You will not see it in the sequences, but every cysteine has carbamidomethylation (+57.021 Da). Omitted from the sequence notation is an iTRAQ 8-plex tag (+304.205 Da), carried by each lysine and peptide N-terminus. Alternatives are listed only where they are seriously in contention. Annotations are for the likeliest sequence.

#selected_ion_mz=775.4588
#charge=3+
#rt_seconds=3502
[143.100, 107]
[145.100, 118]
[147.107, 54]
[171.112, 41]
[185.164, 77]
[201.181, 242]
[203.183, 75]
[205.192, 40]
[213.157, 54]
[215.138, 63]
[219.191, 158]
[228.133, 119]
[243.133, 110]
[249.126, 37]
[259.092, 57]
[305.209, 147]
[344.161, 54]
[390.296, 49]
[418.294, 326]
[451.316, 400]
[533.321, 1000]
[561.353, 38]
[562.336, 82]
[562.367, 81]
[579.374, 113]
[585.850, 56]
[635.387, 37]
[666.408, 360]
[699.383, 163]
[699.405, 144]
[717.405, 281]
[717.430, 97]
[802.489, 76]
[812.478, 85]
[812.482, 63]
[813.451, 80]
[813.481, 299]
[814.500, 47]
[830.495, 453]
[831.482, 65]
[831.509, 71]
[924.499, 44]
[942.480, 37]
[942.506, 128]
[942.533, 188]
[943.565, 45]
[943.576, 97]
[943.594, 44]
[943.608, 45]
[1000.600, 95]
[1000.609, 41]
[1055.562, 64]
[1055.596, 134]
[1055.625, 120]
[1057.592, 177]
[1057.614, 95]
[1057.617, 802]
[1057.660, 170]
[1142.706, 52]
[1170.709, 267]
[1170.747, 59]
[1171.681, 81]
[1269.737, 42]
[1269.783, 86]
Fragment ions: int(LG) at 171.112, int(LE-CO) at 215.138, int(LGG) at 228.133, int(LE) at 243.133, a(1) at 390.296, b(1) at 418.294, y(1) at 451.316, b(2) at 533.321, y(2) at 579.374, y(3) at 666.408, b(4)-H2O at 699.405, b(4) at 717.405, b(5)-H2O at 812.482, y(4) at 813.481, b(5) at 830.495, y(5)-H2O at 924.499, y(5) at 942.533, b(6) at 943.576, b(7) at 1000.600, y(6) at 1055.596, b(8) at 1057.617, a(9) at 1142.706, b(9) at 1170.709, b(10) at 1269.783
Sequence: IDPSILGGLVLEFSQK
Confidence: 99%
Theoretical neutral mass: 2323.3613 Da | Error: -2.9 ppm | Explained intensity: 63% | Backbone bonds with an ion: 14 of 15 | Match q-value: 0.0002 | Precursor neutral mass: 2323.355 Da | Residues the ladder does not order: P3-S4

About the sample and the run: This sample is of Arachis hypogaea origin. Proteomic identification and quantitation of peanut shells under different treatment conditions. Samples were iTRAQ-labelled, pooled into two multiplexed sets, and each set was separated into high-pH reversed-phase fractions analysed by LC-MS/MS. Sample details: run type: fraction series; material: shell; extract: high-pH reversed-phase peptide fraction; itraq channels: mixed treatment conditions. The enzyme used for digestion was trypsin. Instrument = TripleTOF 5600.